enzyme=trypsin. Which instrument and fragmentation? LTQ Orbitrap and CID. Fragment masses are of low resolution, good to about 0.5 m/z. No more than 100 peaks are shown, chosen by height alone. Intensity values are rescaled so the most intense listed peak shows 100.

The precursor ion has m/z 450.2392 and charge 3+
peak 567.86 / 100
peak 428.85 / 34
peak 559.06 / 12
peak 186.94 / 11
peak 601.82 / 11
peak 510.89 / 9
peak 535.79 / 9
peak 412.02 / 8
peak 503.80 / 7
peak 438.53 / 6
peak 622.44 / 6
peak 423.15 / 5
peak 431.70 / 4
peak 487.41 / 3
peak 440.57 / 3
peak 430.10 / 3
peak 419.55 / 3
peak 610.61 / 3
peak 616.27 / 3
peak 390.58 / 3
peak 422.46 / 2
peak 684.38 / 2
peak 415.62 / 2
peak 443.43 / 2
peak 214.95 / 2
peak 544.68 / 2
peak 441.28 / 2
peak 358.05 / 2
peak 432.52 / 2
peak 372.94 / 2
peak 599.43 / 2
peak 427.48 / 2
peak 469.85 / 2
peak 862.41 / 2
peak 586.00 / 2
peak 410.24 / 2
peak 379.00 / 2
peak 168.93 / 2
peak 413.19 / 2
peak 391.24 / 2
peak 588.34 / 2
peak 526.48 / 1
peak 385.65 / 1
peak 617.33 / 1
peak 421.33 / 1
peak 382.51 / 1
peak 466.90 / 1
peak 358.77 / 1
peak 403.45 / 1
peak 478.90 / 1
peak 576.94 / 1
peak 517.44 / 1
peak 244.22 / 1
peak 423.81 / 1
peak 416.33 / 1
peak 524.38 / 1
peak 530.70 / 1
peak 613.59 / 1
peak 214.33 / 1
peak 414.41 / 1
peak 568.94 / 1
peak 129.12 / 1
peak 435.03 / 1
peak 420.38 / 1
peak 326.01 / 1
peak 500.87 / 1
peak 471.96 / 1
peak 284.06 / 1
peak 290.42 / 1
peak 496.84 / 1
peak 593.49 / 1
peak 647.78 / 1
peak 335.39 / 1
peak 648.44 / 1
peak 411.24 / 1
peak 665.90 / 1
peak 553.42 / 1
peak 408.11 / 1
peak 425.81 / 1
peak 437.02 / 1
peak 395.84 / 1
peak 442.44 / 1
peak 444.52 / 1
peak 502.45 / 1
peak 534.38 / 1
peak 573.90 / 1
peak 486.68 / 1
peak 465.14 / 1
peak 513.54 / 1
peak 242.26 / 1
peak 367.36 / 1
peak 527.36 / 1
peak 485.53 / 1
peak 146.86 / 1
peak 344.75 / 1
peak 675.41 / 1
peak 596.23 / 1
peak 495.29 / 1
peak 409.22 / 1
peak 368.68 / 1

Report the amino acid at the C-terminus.
K = lysine.

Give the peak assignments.
487.41 y4 | 616.27 y5 | 510.89 y8^2 | 567.86 y9^2 | 412.02 y10^3 | 214.95 b2 | 431.70 b7^2 | 601.82 b10^2 | 186.94 a2 | 559.06 y9-H2O^2 or y9-NH3^2 | 617.33 y5 iso1

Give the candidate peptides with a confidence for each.
DVNRTM[Oxidation]EALRK (very high, 99%)

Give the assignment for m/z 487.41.
The ion at m/z 487.41 is y4, corresponding to the last 4 residues (ALRK), charge 1+.

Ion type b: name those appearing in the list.
b2, b7 and b10.

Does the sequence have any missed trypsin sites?
Yes, 2; the enzyme did not cut after R4 and R10.